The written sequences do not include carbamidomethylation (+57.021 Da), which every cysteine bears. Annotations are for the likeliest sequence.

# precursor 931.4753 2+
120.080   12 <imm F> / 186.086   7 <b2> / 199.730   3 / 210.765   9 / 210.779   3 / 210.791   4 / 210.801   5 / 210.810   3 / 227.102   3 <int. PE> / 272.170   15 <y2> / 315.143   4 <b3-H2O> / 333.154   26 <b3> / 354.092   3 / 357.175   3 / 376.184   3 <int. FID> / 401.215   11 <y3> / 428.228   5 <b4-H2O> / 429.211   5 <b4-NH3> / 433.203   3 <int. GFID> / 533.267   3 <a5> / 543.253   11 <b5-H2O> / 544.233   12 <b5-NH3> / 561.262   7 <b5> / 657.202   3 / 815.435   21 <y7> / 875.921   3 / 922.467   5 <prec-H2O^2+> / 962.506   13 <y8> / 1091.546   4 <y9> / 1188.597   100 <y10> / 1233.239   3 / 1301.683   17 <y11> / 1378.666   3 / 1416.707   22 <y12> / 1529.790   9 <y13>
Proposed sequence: QGFIDLPEFPFGLEPR (prob. 99%)
PTMs: none; Molecular formula: C89H128N20O24; Calculated monoisotopic mass: 1860.9410 Da; Error: -2.7 ppm; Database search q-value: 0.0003; From protein: Betaine--homocysteine S-methyltransferase 1-like (LOC116294619, A0A6P8HSE7); Protein positions: 253-268; Neutral mass: 1860.936 Da; Order not fixed by the main ion series: Q1-G2, P10-L13, P15-R16

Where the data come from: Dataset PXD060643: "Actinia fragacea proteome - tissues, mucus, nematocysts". The sample under study is from Actinia fragacea. Sample conditions: extract: SDT buffer protein extract, trypsin digest. Digestion enzyme: trypsin. Recorded on Q Exactive HF.